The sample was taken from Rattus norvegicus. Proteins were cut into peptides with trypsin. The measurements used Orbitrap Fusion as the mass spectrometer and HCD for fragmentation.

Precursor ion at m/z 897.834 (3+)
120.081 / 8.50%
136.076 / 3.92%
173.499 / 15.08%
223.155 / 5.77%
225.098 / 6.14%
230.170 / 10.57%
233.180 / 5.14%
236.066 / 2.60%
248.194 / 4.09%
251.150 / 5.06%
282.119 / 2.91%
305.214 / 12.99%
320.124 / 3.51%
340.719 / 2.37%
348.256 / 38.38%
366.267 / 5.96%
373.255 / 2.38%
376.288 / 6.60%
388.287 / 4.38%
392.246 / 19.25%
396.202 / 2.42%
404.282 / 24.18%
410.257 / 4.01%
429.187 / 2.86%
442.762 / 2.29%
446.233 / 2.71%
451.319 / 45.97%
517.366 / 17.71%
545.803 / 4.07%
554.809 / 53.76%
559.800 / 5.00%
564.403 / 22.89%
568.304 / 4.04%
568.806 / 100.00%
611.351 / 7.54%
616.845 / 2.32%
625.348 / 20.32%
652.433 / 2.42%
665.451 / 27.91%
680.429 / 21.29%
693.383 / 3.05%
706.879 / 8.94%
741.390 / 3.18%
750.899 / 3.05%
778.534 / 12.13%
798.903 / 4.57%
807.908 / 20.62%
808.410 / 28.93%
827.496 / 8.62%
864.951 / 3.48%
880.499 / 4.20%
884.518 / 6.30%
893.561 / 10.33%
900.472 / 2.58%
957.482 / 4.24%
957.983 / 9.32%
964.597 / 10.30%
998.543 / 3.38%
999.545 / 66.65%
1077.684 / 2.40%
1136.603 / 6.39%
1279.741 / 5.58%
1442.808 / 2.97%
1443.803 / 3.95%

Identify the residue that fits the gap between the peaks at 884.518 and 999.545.
The gap equals 115.027 and corresponds to aspartate (D), which has a residue mass of 115.027.

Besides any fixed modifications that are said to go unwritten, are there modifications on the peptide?
Yes, it bears a TMTpro tag on the N-terminus and a TMTpro tag on K18.

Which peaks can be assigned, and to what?
120.081 imm F, 136.076 imm Y, 223.155 int(HI-CO), 251.150 int(HI), 305.214 cleaved tag, 320.124 int(FGD), 376.288 a1, 404.282 b1, 451.319 y1, 517.366 b2, 559.800 b7-H2O^2+, 564.403 y2, 568.806 b7^2+, 625.348 b8^2+, 652.433 a3, 665.451 y3, 680.429 b3, 706.879 b9^2+, 741.390 b10-H2O^2+, 778.534 y4, 798.903 b11-H2O^2+, 807.908 b11^2+, 808.410 b11^2+ M+1, 827.496 b4, 884.518 b5, 893.561 y5, 957.482 b14^2+, 957.983 b14^2+ M+1, 964.597 y6, 999.545 b6, 1077.684 y7, 1136.603 b7, 1279.741 y9, 1442.808 y10, 1443.803 y10 M+1

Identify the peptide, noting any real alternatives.
* (+304.21)-VLYFGDHIYSDLADLTLK(+304.21) - 0.99

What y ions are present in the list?
y1, y2, y3, y4, y5, y6, y7, y9 and y10.